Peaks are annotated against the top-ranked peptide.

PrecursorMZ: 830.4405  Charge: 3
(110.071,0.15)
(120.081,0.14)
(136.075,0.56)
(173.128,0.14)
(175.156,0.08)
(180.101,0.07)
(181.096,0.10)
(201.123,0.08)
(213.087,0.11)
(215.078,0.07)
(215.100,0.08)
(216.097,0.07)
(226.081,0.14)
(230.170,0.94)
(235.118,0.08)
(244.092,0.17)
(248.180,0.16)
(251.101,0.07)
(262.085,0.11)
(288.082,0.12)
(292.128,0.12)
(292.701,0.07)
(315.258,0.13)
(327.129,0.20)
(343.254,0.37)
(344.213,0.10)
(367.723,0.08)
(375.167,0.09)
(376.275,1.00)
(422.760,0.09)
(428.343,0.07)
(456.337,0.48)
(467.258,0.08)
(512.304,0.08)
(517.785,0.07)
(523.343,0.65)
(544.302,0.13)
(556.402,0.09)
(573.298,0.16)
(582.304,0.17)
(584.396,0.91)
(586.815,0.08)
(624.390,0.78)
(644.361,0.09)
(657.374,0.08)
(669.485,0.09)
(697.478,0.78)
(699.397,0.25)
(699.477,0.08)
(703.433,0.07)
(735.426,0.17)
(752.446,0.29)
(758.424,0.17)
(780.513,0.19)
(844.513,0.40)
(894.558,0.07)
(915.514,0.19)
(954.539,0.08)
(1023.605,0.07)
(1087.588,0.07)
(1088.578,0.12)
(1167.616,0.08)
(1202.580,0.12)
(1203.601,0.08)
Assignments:
  376.275 y1 +K(tmt)
  523.343 y2 +F
  624.390 y3 +T
  752.446 y4 +Q
  915.514 y5 +Y
  1202.580 y8 +DGD
  343.254 b1 +(tmt)-L
  456.337 b2 +I
  584.396 b3 +Q
  697.478 b4 +L
  844.513 b5 +M(ox)
  735.426 y4-NH3
  367.723 y4-H2O^2+
  780.513 b5-CH4SO
  894.558 b6-CH4SO
  1023.605 b7-CH4SO
  315.258 a1
  428.343 a2
  556.402 a3
  669.485 a4
  173.128 internal TV-CO
  201.123 internal TV
  215.100 internal VD
  216.097 internal NE-CO
  226.081 internal NE-H2O
  244.092 internal NE
  262.085 internal M(ox)N
  288.082 internal DGD
  292.128 internal YQ
  375.167 internal LM(ox)N
  120.081 immonium F
  136.075 immonium Y
  230.170 whole tag
Candidates:
* (tmt)-LIQLM(ox)NETVDGDYQTFK(tmt) (prob. 99%)
Calculated monoisotopic mass: 2488.2925 Da | Matched intensity: 75% | Backbone bonds with an ion: 11 of 16 | Neutral mass: 2488.300 Da | Stretches of unproven order: N6-V9, D10-D12

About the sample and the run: Enzyme used for proteolysis: trypsin.